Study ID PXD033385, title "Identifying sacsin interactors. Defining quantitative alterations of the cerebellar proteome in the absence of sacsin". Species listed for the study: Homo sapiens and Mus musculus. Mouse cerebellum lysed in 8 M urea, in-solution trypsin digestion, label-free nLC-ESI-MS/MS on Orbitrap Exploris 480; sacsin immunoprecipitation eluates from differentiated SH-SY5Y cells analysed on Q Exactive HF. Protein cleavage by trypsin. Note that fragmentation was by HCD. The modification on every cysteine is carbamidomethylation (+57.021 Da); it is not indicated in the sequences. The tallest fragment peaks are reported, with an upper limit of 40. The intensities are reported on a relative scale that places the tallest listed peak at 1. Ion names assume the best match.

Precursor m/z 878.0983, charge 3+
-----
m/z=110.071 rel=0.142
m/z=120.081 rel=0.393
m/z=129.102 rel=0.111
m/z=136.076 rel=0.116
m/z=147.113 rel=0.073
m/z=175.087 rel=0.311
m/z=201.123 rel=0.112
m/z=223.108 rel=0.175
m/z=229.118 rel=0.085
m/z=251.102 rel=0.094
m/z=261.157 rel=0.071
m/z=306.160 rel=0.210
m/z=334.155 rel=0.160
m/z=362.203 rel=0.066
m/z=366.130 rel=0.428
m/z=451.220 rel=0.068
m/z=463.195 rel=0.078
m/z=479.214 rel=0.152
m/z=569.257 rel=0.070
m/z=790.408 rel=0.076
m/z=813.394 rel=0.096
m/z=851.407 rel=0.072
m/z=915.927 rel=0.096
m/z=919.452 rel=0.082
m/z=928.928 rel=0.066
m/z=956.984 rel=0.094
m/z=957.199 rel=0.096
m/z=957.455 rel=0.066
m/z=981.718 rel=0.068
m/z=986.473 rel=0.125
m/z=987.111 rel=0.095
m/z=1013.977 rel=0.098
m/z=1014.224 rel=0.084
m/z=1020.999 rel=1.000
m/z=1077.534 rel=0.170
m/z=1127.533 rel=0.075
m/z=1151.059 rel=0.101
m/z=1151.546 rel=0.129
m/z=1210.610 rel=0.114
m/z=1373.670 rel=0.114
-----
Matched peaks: 790.408 (y8), 919.452 (y9 +E), 1210.610 (y11 +KY), 1373.670 (y12 +Y), 851.407 (y15^2 +NDV), 915.927 (y16^2 +E), 1020.999 (y18^2 +PI), 1077.534 (y19^2 +L), 251.102 (b2 +SY), 366.130 (b3 +D), 479.214 (b4 +L), 451.220 (y9-H2O^2), 223.108 (a2), 201.123 (internal DL-CO), 229.118 (internal DL), 569.257 (internal PIEND), 136.076 (imm(Y))
Proposed sequence: SYDLLPIENDVYKYETSGIGEAR
Match probability: 90%
PTMs: none | Formula: C117H178N28O41 | Monoisotopic mass: 2631.2704 Da | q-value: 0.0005 | Species: Homo sapiens | Neutral mass: 2631.273 Da | Residues the ladder does not order: S1-Y2, P6-I7, N9-V11, K13-Y14, T16-R23